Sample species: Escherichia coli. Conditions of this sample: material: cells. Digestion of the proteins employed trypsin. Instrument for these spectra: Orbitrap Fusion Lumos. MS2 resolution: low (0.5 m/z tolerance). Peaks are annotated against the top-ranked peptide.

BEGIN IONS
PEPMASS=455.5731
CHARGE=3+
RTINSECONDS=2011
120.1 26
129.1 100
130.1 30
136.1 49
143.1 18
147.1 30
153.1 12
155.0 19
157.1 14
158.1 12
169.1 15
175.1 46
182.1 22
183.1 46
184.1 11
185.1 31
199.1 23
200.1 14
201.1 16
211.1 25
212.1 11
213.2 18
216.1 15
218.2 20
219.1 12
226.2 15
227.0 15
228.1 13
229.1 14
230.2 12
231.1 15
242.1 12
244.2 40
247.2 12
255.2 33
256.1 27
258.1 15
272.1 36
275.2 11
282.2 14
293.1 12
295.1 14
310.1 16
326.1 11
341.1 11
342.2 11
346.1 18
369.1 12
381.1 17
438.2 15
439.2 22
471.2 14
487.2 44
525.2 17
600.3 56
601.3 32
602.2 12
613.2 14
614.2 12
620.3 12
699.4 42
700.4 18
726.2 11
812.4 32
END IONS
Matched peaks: 147.1 = y1 +K, 218.2 = y2 +A, 381.1 = y3 +Y, 272.1 = b5^2, 129.1 = y1-H2O, 201.1 = y2-NH3, 295.1 = b3-H2O, 136.1 = imm Y
Plausible peptides:
  QAIKTPSEEYAK [99%]
Mods: none | Chemical formula: C60H97N15O21 | Monoisotopic mass: 1363.6983 Da | Precursor mass error: -0.6 ppm | Intensity explained: 20% | Bond coverage: 4 of 11 | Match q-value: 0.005 | Protein: Glutamate--cysteine ligase (gshA, Q8X900) | Protein positions: 265-276